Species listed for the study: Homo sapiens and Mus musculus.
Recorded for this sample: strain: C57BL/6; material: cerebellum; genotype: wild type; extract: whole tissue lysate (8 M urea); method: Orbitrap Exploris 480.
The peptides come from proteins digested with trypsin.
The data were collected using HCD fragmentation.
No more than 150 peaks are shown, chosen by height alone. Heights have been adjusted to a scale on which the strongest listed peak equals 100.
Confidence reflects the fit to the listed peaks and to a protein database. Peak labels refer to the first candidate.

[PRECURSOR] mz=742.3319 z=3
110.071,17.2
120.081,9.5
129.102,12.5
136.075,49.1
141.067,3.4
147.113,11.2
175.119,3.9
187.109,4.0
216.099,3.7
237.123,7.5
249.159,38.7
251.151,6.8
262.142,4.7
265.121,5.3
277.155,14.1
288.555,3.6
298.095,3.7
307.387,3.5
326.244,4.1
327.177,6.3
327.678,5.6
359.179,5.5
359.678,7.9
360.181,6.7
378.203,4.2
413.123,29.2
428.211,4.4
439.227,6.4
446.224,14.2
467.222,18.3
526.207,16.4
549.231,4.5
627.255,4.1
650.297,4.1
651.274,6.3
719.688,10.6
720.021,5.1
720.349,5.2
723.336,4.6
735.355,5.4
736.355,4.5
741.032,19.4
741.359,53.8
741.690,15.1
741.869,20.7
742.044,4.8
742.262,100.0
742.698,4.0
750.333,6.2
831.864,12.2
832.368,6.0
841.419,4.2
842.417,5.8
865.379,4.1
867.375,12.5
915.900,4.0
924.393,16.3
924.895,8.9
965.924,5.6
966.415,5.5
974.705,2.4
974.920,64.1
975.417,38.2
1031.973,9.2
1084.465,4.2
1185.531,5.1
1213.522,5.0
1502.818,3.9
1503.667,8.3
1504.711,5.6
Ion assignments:
m/z 974.920: y17++
m/z 136.075: Imm-Y
m/z 249.159: a2
m/z 975.417: y17++ iso1
m/z 924.393: y16++
m/z 446.224: y4
m/z 277.155: b2
m/z 867.375: y15++
m/z 129.102: y1-H2O
m/z 831.864: y14++
m/z 147.113: y1
m/z 120.081: Imm-F
m/z 924.895: y16++ iso1
m/z 750.333: y13++
m/z 832.368: y14++ iso1
m/z 965.924: y17-H2O++
m/z 262.142: y2
m/z 549.231: y5
m/z 428.211: y4-H2O
m/z 378.203: b3
m/z 865.379: y8
m/z 915.900: y16-NH3++
m/z 216.099: int(TN)
Possible sequences:
  YLTNAYSRDEFTNTCPSDK	99%
Modified residues: none
Elemental formula: C95H141N25O35S
Calculated monoisotopic mass: 2223.9743 Da
Intensity explained: 41%
Backbone bonds with an ion: 10 of 18
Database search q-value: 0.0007
Precursor neutral mass: 2223.974 Da